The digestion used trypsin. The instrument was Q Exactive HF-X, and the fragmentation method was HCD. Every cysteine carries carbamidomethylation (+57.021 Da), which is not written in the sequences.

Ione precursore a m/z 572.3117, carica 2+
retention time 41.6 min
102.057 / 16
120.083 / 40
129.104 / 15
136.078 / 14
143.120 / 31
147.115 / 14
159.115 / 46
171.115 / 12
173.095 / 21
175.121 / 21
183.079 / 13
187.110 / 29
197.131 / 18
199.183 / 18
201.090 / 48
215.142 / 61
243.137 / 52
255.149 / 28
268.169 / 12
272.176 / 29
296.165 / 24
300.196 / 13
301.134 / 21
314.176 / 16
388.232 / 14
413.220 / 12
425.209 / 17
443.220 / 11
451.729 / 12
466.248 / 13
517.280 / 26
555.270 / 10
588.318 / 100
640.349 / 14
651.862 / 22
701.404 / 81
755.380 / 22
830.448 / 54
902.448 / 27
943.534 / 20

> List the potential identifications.
EALEIAENVR (prob. 0.99)

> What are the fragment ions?
m/z 588.318: y5
m/z 701.404: y6
m/z 215.142: internal LE-CO
m/z 830.448: y7
m/z 243.137: internal LE
m/z 201.090: b2
m/z 517.280: y4
m/z 296.165: b3-H2O
m/z 173.095: a2
m/z 175.121: y1
m/z 943.534: y8
m/z 425.209: b4-H2O
m/z 102.057: a1
m/z 314.176: b3
m/z 388.232: y3
m/z 183.079: b2-H2O
m/z 443.220: b4

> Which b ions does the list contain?
b2, b3 and b4.

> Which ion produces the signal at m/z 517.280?
m/z 517.280 is due to y4, that is, the last 4 residues (ENVR), charge 1+.

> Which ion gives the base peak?
m/z 588.318 corresponds to y5, i.e. the last 5 residues (AENVR), charge 1+.